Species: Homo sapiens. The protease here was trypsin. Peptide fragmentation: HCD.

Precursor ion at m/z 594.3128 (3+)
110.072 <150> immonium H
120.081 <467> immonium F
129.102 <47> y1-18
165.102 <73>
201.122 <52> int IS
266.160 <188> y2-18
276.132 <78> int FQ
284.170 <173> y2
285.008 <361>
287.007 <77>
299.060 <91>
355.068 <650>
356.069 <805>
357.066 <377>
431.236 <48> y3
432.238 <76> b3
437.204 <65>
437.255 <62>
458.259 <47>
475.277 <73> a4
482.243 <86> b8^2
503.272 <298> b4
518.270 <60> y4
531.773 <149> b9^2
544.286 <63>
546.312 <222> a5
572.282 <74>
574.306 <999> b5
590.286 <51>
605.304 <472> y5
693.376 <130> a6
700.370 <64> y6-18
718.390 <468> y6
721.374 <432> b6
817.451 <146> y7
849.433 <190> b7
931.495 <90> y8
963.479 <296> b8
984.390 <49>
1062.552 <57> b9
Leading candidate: RFQAAFQNVISSFHK at M+1 - 0.90
Formula: C82H122N24O21
Calculated monoisotopic mass: 1778.9216 Da
Backbone bonds with an ion: 11 of 14